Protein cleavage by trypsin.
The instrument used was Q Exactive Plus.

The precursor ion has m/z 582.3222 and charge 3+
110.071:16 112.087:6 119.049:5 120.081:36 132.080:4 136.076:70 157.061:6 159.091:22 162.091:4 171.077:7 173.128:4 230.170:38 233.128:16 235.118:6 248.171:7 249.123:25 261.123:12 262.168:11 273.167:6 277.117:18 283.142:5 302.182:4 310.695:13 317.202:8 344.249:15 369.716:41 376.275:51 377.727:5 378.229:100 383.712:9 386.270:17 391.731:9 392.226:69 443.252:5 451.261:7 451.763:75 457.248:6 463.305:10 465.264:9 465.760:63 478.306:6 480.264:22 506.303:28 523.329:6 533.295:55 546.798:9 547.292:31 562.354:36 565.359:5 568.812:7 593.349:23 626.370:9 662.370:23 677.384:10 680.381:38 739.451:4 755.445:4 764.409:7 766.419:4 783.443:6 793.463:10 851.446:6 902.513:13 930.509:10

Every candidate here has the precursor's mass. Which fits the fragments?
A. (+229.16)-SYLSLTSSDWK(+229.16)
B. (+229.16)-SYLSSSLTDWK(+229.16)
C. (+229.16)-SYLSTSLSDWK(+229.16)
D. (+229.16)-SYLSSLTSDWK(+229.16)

(+229.16)-SYLSLTSSDWK(+229.16), listed as A. b and y ions matched to peaks: 11 for A, 8 for B, 9 for C and 9 for D.

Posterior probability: 99%
Ion assignments:
Imm-Y 136.076
Imm-W 159.091
tag ion 230.170
y2-17^2 273.167
b1 317.202
y1 376.275
b2 480.264
y7^2 533.295
y2 562.354
a3 565.359
b3 593.349
b4-18 662.370
y3 677.384
b4 680.381
y4 764.409
b5 793.463
y5 851.446